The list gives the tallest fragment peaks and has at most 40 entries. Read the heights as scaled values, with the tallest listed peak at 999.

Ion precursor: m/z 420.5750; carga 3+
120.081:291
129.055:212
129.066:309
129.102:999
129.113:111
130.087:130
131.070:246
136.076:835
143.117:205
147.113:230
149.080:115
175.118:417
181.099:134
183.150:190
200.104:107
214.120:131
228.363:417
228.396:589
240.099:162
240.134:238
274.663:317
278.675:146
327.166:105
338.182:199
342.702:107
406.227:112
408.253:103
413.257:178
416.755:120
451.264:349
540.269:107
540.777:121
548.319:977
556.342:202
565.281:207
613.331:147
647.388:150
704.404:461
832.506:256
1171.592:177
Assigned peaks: 175.118 -> y(1)+; 338.182 -> y(2)+; 451.264 -> y(3)+; 548.319 -> y(4)+; 274.663 -> y(4)++; 647.388 -> y(5)+; 704.404 -> y(6)+; 832.506 -> y(7)+; 416.755 -> y(7)++; 129.066 -> b(2)+; 200.104 -> b(3)+; 613.331 -> b(7)+; 129.113 -> Imm-R; 136.076 -> Imm-Y
Call: AGAVEKGVPLYR
Confidence: 99%
Mods: none
Elemental formula: C57H94N16O16
Calculated mass: 1258.7034 Da
Error: -0.2 ppm
Matched intensity: 45%
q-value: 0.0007
Neutral mass: 1258.703 Da
Stretches of unproven order: A1-G2, V4-E5

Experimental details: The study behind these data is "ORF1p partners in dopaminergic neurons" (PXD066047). Species in the dataset: Homo sapiens and Mus musculus. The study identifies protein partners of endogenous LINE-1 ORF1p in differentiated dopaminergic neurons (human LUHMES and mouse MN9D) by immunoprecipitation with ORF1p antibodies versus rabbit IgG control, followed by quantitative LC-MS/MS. Sample details: material: differentiated dopaminergic neurons. The sample was digested using trypsin. The instrument was Orbitrap Exploris 480, and the fragmentation method was HCD.